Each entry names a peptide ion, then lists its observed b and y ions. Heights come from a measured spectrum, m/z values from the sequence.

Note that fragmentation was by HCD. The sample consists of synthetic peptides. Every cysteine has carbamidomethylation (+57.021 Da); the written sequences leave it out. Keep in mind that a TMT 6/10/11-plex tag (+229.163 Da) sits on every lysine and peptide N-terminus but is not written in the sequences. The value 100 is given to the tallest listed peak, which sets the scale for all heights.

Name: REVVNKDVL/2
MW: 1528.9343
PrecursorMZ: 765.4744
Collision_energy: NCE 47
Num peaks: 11
231.170 23 y2
386.271 92 b1
515.314 57 b2
614.382 60 b3
650.393 100 b7++
703.455 27 y4
713.451 21 b4
817.498 23 y5
827.494 71 b5
916.567 20 y6
1144.677 49 y8

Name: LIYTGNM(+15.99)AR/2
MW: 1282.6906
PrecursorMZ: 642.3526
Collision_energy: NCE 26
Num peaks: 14
175.119 46 y1
246.156 10 y2
343.254 100 b1
456.338 76 b2
564.256 7 y5
619.402 30 b3
665.304 15 y6
720.449 17 b4
777.471 13 b5
828.367 61 y7
891.514 29 b6
941.451 82 y8
1038.549 11 b7
1109.586 22 b8

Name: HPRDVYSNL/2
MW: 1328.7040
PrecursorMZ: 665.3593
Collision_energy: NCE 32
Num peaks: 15
132.102 2 y1
246.145 12 y2
333.177 7 y3
367.229 86 b1
368.209 100 b4++
417.743 15 b5++
496.240 4 y4
499.274 20 b6++
542.790 20 b7++
595.309 7 y5
599.812 66 b8++
735.410 15 b4
963.489 66 y8
997.542 8 b6
1084.574 6 b7

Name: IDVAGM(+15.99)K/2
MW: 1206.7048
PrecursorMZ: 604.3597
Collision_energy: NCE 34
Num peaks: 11
343.254 48 b1
376.276 24 y1
458.281 100 b2
557.350 37 b3
580.333 14 y3
628.387 24 b4
651.370 16 y4
685.408 8 b5
750.438 21 y5
832.444 5 b6
865.465 15 y6

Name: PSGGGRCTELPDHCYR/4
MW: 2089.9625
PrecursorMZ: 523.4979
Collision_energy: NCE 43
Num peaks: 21
175.119 35 y1
318.140 28 y4++
338.182 19 y2
371.214 8 b6++
375.653 3 y5++
414.255 8 b2
424.179 14 y6++
451.229 7 b7++
471.276 8 b3
498.213 53 y3
501.753 20 b8++
528.298 6 b4
531.926 2 b13+++
566.274 100 b9++
585.319 6 b5
622.816 17 b10++
635.272 61 y4
728.856 30 b12++
750.299 21 y5
847.352 22 y6
882.881 5 y15++

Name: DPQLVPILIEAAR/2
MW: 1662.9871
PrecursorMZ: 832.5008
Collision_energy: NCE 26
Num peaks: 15
175.119 7 y1
317.193 12 y3
345.197 100 b1
570.308 4 b3
660.406 9 y12++
672.404 1 y6
683.393 12 b4
782.461 39 b5
882.541 40 y8
981.609 9 y9
1094.693 2 y10
1218.766 2 b9
1319.805 69 y12
1347.808 7 b10
1489.883 4 b12

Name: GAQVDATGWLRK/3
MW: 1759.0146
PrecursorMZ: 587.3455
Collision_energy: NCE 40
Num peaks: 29
266.692 3 y2++
287.192 20 b1
323.234 2 y3++
358.229 30 b2
376.276 54 y1
416.274 3 y4++
444.784 7 y5++
486.287 75 b3
495.308 4 y6++
530.827 78 y7++
532.377 2 y2
585.356 25 b4
588.340 27 y8++
637.875 6 y9++
645.461 3 y3
692.880 6 b11++
700.383 100 b5
701.904 45 y10++
737.422 9 y11++
771.420 23 b6
888.562 9 y5
929.489 29 b8
989.609 8 y6
1060.646 14 y7
1115.568 6 b9
1175.673 18 y8
1228.652 6 b10
1274.742 9 y9
1402.800 2 y10

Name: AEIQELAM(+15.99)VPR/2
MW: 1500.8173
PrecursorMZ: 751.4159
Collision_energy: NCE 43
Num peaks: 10
175.119 36 y1
272.172 56 y2
301.207 38 b1
371.240 17 y3
430.250 92 b2
543.334 47 b3
671.393 48 b4
800.435 100 b5
913.519 37 b6
984.556 28 b7

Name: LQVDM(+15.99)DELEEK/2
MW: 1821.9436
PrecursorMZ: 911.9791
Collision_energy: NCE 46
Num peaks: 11
343.254 100 b1
376.276 39 y1
471.313 90 b2
505.318 27 y2
570.381 14 b3
634.361 14 y3
685.408 37 b4
747.445 9 y4
876.488 6 y5
991.515 3 y6
1189.597 1 b8

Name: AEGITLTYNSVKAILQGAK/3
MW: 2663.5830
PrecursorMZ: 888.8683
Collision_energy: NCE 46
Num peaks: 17
301.207 57 b1
376.276 52 y1
430.250 66 b2
447.313 16 y2
487.271 100 b3
504.334 55 y3
600.355 74 b4
632.393 24 y4
701.403 70 b5
745.477 28 y5
814.487 27 b6
858.561 10 y6
868.503 16 b12++
904.022 13 b13++
915.535 29 b7
929.598 11 y7
1192.641 8 b9

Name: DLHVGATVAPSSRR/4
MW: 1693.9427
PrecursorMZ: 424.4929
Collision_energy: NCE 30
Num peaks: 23
175.119 7 y1
298.174 42 b3++
301.672 7 y5++
337.191 6 y6++
345.197 22 b1
347.708 6 b4++
376.219 7 b5++
386.725 4 y7++
411.737 4 b6++
413.230 4 y12+++
437.249 11 y8++
450.925 5 y13+++
458.281 33 b2
462.261 4 b7++
472.767 13 y9++
501.278 100 y10++
511.795 1 b8++
547.314 1 b9++
550.812 38 y11++
595.340 25 b3
602.337 6 y5
619.342 1 y12++
673.374 3 y6

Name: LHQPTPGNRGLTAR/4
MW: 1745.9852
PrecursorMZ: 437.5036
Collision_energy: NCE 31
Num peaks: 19
175.119 9 y1
240.660 12 b2++
246.156 1 y2
304.690 34 b3++
314.514 9 y9+++
343.254 25 b1
347.204 2 y3
353.216 2 b4++
380.548 3 y11+++
394.230 1 y7++
403.740 3 b5++
422.741 8 y8++
471.267 100 y9++
480.313 64 b2
517.309 5 y5
521.791 16 y10++
570.318 100 y11++
608.372 17 b3
634.347 3 y12++